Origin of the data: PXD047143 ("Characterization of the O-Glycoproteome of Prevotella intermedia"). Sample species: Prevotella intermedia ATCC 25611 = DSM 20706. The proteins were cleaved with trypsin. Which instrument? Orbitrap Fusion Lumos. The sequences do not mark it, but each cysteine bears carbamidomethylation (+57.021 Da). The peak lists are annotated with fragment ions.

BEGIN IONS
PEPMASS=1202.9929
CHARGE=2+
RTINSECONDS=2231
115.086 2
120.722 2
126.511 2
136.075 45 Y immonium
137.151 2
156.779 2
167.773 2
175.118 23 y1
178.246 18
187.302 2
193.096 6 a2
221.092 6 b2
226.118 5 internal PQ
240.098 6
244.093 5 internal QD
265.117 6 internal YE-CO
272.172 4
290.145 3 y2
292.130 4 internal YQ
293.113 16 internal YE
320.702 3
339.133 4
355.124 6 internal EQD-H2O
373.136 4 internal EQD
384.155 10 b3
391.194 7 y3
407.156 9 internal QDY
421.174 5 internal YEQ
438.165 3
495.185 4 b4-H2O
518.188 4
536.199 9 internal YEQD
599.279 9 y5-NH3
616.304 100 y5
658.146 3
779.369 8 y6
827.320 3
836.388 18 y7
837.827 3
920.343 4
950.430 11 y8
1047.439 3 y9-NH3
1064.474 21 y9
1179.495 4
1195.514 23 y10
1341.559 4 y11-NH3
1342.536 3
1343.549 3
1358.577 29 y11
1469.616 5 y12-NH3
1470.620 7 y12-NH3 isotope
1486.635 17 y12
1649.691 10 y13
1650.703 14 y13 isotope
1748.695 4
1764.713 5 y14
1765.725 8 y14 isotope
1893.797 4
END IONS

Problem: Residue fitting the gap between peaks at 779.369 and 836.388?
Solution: For a gap of 57.019, the match is glycine (G), with residue mass 57.021.

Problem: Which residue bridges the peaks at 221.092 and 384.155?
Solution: Peak-to-peak difference 163.063; matches tyrosine (Y), residue mass 163.063.

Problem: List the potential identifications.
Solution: GYYEQDYQYMNNGYPQTDR, 99%